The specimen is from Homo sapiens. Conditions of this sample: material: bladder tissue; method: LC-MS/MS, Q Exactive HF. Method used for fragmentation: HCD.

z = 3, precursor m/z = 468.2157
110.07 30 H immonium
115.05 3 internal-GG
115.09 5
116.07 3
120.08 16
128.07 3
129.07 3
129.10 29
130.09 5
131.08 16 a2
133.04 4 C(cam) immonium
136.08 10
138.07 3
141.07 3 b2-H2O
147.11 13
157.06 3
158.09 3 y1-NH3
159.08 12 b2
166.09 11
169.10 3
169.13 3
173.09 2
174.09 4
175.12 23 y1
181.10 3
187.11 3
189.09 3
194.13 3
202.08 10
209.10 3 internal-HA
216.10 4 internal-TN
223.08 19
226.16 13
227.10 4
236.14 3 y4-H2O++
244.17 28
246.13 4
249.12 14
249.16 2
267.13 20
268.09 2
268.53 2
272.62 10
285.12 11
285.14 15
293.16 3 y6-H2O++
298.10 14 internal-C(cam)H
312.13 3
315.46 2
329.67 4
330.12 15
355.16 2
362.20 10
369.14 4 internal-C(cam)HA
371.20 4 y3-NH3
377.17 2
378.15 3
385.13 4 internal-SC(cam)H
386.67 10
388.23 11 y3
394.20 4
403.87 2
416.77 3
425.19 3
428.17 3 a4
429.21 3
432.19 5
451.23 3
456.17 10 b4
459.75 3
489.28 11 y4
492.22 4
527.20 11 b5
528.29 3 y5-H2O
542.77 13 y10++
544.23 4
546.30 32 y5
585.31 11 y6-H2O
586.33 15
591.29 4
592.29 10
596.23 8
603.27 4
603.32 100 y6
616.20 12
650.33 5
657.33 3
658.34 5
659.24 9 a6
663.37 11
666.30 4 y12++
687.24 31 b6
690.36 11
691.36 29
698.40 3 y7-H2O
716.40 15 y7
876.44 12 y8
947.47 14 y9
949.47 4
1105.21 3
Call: ASC(cam)HAC(cam)IGGTNVR [almost certain]
Molecular formula: C54H91N21O19S2
Calculated mass: 1401.6242 Da
Error: +0.8 ppm
Matched intensity: 46%
Bond coverage: 11 of 12
Organism: Homo sapiens
Neutral mass: 1401.625 Da
Residues the ladder does not order: N11-V12